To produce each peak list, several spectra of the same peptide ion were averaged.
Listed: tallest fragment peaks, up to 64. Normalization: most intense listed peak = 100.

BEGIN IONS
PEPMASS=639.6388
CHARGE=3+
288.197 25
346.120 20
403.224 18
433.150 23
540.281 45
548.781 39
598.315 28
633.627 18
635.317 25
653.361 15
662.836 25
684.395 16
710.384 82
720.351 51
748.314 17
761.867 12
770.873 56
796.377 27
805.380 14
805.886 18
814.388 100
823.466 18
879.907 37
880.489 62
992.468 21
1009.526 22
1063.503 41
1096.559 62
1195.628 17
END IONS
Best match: GTMSTDEVSEGLGLHDLR
Reliability: 99%
PTMs: none
Formula: C78H129N23O31S
Monoisotopic mass: 1915.8946 Da
Explained intensity: 85%
Order not fixed by the main ion series: G1-T2, L17-R18
Fragment assignments: 288.197 -> y2, 346.120 -> int(TDE), 403.224 -> y3, 433.150 -> int(STDE), 540.281 -> y4, 548.781 -> y10^2, 598.315 -> y11^2, 633.627 -> p-18^3, 653.361 -> y5, 662.836 -> y12^2, 710.384 -> y6, 720.351 -> y13^2, 761.867 -> y14-18^2, 770.873 -> y14^2, 805.380 -> y15-18^2, 805.886 -> y15-18^2+i, 814.388 -> y15^2, 823.466 -> y7, 879.907 -> y16^2, 880.489 -> y8, 1009.526 -> y9, 1096.559 -> y10, 1195.628 -> y11

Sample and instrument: The biological material was derived from Zea mays. Fragmentation type: CID.